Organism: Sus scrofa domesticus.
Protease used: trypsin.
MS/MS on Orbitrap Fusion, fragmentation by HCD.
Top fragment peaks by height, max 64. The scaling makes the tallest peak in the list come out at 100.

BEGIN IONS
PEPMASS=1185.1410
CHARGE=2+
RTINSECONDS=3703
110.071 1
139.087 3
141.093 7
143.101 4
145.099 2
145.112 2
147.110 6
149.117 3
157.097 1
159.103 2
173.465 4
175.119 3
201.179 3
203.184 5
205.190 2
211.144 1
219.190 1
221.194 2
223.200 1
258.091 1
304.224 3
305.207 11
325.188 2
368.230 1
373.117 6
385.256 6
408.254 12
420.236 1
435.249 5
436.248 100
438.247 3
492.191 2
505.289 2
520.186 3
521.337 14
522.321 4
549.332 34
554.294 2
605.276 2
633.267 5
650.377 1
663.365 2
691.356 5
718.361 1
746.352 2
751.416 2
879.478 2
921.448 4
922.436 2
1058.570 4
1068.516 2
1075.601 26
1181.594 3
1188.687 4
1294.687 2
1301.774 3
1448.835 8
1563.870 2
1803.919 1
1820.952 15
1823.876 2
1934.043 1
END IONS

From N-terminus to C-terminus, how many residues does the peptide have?
Residue count: 17.

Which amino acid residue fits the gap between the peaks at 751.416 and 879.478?
The spacing of 128.062 matches glutamine (Q), whose residue mass is 128.059.

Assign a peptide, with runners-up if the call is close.
(itraq8)-MIPC(cam)DFLIPVQTQHPIR
Probability: 99%
Not ruled out: none

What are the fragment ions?
175.119 = y1 | 385.256 = y3 | 522.321 = y4 | 650.377 = y5 | 751.416 = y6 | 879.478 = y7 | 1075.601 = y9 | 1188.687 = y10 | 1301.774 = y11 | 1448.835 = y12 | 1563.870 = y13 | 1820.952 = y15 | 1934.043 = y16 | 436.248 = b1 | 549.332 = b2 | 921.448 = b5 | 1068.516 = b6 | 1181.594 = b7 | 1294.687 = b8 | 368.230 = y3-NH3 | 505.289 = y4-NH3 | 1058.570 = y9-NH3 | 1803.919 = y15-NH3 | 408.254 = a1 | 521.337 = a2 | 211.144 = int IP | 258.091 = int PC(cam) | 325.188 = int PVQ | 373.117 = int PC(cam)D | 520.186 = int PC(cam)DF | 554.294 = int PVQTQ | 633.267 = int PC(cam)DFL | 691.356 = int PVQTQH | 746.352 = int PC(cam)DFLI | 110.071 = Imm-H

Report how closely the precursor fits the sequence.
Error -1.2 ppm vs. calculated m/z 1185.1424.

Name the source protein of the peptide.
Glucose-6-phosphate isomerase (GPI, P08059), residues 401 to 417 (shared; other genes: 1).

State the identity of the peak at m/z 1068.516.
The signal at m/z 1068.516 corresponds to b6, namely the first 6 residues (MIPCDF), charge 1+.

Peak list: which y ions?
y1, y3, y4, y5, y6, y7, y9, y10, y11, y12, y13, y15 and y16.